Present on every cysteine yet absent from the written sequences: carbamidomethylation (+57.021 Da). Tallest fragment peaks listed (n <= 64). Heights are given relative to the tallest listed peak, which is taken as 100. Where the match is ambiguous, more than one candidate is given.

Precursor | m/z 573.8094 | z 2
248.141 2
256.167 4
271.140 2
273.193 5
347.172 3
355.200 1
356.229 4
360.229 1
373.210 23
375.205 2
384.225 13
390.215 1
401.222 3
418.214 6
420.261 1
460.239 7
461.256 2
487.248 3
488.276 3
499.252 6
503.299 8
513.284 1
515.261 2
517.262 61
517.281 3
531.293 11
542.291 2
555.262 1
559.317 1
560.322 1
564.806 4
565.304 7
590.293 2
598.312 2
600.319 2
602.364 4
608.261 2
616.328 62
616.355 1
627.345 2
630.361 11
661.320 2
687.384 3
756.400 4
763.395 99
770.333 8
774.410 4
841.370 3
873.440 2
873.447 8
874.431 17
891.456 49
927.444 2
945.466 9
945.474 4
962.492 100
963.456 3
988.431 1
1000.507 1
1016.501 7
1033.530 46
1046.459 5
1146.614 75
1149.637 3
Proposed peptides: {"IAAQFVGSPEK": "firm, 99%"}
Modified residues: none
Calculated monoisotopic mass: 1145.6081 Da
Mass error: -3.3 ppm
Share of listed intensity explained: 89%
Cleavages seen: 9 of 10
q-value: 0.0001
Species: Caulobacter vibrioides
Neutral mass: 1145.604 Da
Labelled peaks: {"y3": 373.210, "y4": 460.239, "y5": 517.262, "y6": 616.328, "y7": 763.395, "y8": 891.456, "y9": 962.492, "y10": 1033.530, "b3": 256.167, "b4": 384.225, "b5": 531.293, "b6": 630.361, "b7": 687.384, "b8": 774.410, "b10": 1000.507, "y3-H2O": 355.200, "y5-H2O": 499.252, "y6-H2O": 598.312, "y8-H2O": 873.447, "y8-NH3": 874.431, "y9-NH3": 945.466, "y10-NH3": 1016.501, "b5-H2O": 513.284, "b8-H2O": 756.400, "a4": 356.229, "a5": 503.299, "a6": 602.364, "parent-H2O++": 564.806, "parent-NH3++": 565.304, "parent": 1146.614, "int(AAQ)": 271.140, "int(AQF)": 347.172}
Further peaks fit a co-eluting peptide: VGFAYTDTDR/2 at m/z 572.77, with b4 375.205, y6 770.333, y7 841.370, y8 988.431

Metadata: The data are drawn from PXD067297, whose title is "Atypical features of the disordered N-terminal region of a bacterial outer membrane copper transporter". Species of origin: Caulobacter vibrioides NA1000. Experimental condition: strain: NA1000; medium: PYE. Proteins were subjected to digestion with trypsin. Spectrometer: timsTOF Pro.